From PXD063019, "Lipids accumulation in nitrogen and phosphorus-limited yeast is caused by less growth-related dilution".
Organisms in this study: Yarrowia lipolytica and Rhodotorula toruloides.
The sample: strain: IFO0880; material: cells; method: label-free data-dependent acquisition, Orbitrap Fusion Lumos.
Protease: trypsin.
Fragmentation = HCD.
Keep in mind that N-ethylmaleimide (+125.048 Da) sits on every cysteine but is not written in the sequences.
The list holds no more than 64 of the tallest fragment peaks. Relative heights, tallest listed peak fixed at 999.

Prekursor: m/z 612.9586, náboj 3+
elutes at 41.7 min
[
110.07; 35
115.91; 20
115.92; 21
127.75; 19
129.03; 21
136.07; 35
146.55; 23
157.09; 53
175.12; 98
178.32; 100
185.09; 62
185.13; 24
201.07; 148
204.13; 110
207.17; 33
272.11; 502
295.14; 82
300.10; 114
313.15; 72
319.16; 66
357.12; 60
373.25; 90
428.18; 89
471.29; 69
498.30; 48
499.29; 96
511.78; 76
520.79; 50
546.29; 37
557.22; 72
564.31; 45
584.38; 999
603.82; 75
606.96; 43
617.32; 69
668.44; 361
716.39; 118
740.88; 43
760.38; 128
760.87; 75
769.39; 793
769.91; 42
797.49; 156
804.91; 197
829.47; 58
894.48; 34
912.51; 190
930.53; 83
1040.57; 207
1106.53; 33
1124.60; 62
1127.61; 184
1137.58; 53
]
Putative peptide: CAGGNNAGHTIVANIDGK [almost certain, 99%]
Chemical formula: C75H121N25O27S
Calculated monoisotopic mass: 1835.8584 Da
Precursor error: -2.4 ppm
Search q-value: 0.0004
Residues the ladder does not order: G4-A7, G8-H9, N14-I15, G17-K18
Fragment assignments: 769.39 = y16^2 | 272.11 = a2 | 804.91 = y17^2 | 912.51 = y9-H2O | 201.07 = a1 | 760.38 = y16-H2O^2 | 716.39 = y7 | 300.10 = b2 | 204.13 = y2 | 930.53 = y9 | 760.87 = y16-NH3^2 | 617.32 = y6 | 319.16 = y3 | 1124.60 = y11 | 357.12 = b3 | 829.47 = y8 | 740.88 = y15^2 | 606.96 = precursor-H2O^3 | 546.29 = y5 | 110.07 = Imm-H